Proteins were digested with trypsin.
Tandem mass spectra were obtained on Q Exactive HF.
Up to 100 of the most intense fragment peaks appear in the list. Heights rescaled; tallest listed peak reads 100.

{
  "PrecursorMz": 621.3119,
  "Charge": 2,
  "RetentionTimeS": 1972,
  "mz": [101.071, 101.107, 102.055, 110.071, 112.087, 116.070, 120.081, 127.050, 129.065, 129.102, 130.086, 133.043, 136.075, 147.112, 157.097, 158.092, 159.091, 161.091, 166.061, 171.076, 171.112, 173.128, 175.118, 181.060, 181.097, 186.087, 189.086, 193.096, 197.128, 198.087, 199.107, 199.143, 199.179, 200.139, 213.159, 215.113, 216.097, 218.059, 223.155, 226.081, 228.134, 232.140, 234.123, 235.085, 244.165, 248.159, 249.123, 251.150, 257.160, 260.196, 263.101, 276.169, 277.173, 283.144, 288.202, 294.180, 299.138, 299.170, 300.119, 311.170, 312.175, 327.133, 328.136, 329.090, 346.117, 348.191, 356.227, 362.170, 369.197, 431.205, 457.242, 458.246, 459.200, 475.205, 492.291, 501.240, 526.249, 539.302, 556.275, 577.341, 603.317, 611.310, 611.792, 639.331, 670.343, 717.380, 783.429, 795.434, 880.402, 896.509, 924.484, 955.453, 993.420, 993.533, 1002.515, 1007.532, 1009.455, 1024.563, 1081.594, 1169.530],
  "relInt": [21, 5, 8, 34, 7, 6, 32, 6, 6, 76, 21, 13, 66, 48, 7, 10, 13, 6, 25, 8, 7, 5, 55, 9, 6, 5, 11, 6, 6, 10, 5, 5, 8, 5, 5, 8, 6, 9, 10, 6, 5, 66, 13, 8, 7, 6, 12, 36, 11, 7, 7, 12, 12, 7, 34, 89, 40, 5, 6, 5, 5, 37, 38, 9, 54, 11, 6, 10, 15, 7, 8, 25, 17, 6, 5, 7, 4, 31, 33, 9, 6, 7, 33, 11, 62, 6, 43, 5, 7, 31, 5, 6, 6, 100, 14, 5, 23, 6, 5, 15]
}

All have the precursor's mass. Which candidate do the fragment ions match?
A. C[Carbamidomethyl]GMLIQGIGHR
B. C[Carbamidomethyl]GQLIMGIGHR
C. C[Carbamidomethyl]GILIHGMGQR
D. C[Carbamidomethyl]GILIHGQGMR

Option B.

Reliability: high
Peak annotations: y1 at 175.118, y2 at 312.175, y3 at 369.197, y5 at 539.302, y6 at 670.343, y7 at 783.429, y8 at 896.509, y9 at 1024.563, y10 at 1081.594, b2 at 218.059, b3 at 346.117, b4 at 459.200, y1-17 at 158.092, y9-17 at 1007.532, b3-17 at 329.090, a1 at 133.043, a4 at 431.205, internal GIG at 228.134, internal GQL at 299.170, immonium Q at 101.071, immonium H at 110.071, immonium R-17 at 112.087